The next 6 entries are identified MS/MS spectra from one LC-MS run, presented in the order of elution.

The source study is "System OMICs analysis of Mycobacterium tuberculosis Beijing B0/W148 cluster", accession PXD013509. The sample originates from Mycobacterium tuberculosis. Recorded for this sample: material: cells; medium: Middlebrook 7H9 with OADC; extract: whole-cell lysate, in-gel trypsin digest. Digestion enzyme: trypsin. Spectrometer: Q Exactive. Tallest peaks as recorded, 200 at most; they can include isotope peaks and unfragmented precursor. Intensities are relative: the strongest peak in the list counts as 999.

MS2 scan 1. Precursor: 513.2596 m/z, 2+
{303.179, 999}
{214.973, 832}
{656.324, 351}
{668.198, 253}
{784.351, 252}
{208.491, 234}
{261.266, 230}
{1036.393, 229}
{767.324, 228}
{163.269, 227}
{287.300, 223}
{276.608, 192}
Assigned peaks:
m/z 303.179: y2
m/z 656.324: y5
Peptide matches:
* LQQTHDQR, 90%
Calculated mass: 1024.5050 Da; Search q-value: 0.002; Precursor neutral mass: 1024.505 Da; Residues whose order the peaks leave open: L1-Q3, T4-D6, Q7-R8

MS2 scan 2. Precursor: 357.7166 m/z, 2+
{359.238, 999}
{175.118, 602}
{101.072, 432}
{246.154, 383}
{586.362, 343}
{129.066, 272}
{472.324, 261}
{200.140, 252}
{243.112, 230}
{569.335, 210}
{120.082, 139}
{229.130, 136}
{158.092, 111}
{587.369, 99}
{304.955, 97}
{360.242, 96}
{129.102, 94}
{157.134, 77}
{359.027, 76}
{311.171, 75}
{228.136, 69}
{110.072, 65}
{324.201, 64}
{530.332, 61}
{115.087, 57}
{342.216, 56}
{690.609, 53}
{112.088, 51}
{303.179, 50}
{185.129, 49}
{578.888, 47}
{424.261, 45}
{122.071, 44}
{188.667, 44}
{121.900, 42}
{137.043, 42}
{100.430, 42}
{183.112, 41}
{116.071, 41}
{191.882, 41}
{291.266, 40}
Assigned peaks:
m/z 175.118: y1
m/z 101.072: a2
m/z 246.154: y2
m/z 586.362: y5
m/z 129.066: b2
m/z 472.324: y4
m/z 200.140: int(NI-CO)
m/z 243.112: b3
m/z 569.335: y5-NH3
m/z 229.130: y2-NH3
m/z 158.092: y1-NH3
m/z 587.369: y5 isotope
m/z 157.134: int(LA-CO)
m/z 228.136: int(NI)
m/z 342.216: y3-NH3
m/z 112.088: imm R-NH3
m/z 185.129: int(LA)
Peptide matches:
* GANILAR, 85%
Calculated mass: 713.4184 Da; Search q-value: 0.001; Protein's organism: Mycobacterium tuberculosis; Precursor neutral mass: 713.419 Da; Residues whose order the peaks leave open: G1-A2

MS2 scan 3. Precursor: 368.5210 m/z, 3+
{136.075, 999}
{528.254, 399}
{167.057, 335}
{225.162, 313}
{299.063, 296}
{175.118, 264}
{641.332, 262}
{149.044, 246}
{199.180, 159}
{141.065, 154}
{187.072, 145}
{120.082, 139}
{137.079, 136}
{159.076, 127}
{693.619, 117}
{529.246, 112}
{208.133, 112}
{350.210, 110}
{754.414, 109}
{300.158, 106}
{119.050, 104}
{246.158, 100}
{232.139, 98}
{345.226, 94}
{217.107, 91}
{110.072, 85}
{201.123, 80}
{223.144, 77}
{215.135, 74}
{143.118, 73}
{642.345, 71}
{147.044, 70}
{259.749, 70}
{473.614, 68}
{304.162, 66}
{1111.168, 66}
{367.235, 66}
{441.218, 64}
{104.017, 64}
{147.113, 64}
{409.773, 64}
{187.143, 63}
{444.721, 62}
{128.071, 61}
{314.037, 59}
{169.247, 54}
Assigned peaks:
m/z 136.075: imm Y
m/z 528.254: y4
m/z 175.118: y1
m/z 641.332: y5
m/z 137.079: imm Y isotope
m/z 754.414: y6
m/z 110.072: imm H
m/z 304.162: y2
m/z 441.218: y3
Peptide matches:
* YGELISHER, 99%
Calculated mass: 1102.5407 Da; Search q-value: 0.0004; Protein's organism: Mycobacterium tuberculosis; Precursor neutral mass: 1102.541 Da; Residues whose order the peaks leave open: Y1-E3

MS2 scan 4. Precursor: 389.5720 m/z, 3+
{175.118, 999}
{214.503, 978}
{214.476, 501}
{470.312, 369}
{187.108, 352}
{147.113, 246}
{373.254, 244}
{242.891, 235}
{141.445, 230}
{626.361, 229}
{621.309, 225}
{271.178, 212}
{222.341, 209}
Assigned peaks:
m/z 175.118: y1
m/z 470.312: y4
m/z 373.254: y3
m/z 626.361: b6
m/z 271.178: y5++
Peptide matches:
* TSRPLAAPVVR, 90%
Calculated mass: 1165.6931 Da; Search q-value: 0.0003; Protein's organism: Mycobacterium tuberculosis; Precursor neutral mass: 1165.694 Da; Residues whose order the peaks leave open: T1-A6

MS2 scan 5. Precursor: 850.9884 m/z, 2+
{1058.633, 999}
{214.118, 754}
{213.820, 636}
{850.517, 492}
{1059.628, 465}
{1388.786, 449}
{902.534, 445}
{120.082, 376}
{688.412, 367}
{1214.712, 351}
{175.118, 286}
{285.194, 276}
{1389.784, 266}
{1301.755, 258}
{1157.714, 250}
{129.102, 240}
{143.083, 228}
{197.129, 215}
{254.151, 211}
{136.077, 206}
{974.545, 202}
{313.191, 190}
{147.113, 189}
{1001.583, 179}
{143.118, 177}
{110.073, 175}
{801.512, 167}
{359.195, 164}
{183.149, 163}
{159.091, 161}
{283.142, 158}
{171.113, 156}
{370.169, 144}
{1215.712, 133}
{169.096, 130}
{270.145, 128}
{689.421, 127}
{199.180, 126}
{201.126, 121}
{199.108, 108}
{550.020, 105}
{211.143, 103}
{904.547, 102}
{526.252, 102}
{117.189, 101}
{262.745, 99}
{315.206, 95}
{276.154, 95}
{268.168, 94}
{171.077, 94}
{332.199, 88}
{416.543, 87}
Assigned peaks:
m/z 1058.633: y10
m/z 214.118: b3
m/z 1059.628: y10 isotope
m/z 1388.786: y14
m/z 902.534: y8
m/z 120.082: imm F
m/z 688.412: y6
m/z 1214.712: y12
m/z 175.118: y1
m/z 285.194: a4
m/z 1389.784: y14 isotope
m/z 1301.755: y13
m/z 1157.714: y11
m/z 143.083: b2
m/z 197.129: int(PV)
m/z 313.191: b4
m/z 143.118: int(AV-CO)
m/z 801.512: y7
m/z 183.149: int(LP-CO)
m/z 171.113: int(AV)
m/z 1215.712: y12 isotope
m/z 689.421: y6 isotope
m/z 211.143: int(LP)
m/z 526.252: b7-H2O
Peptide matches:
* AAAVSSGVGVTLPVFVAR, 99%
Calculated mass: 1699.9621 Da; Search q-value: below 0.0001; Protein's organism: Mycobacterium tuberculosis; Precursor neutral mass: 1699.962 Da; Residues whose order the peaks leave open: G9-V10, P13-A17

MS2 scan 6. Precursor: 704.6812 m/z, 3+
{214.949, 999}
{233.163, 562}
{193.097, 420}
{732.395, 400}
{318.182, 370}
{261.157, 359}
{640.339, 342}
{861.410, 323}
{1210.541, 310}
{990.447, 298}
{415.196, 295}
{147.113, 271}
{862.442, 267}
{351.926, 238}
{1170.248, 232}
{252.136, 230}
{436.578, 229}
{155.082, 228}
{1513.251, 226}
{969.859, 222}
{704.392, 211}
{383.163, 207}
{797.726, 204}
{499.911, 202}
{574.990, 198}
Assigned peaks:
m/z 233.163: a2
m/z 732.395: y7
m/z 318.182: b3
m/z 261.157: b2
m/z 640.339: b7
m/z 1210.541: y11
m/z 415.196: int(PPGY)
m/z 147.113: y1
Peptide matches:
* LFGAPPGYVGYEEGGQLTEK, 90%
Calculated mass: 2111.0211 Da; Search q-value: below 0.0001; Protein's organism: Mycobacterium tuberculosis; Precursor neutral mass: 2111.022 Da; Residues whose order the peaks leave open: L1-F2, A4-G7, Y8-V9, G10-E13, G14-E19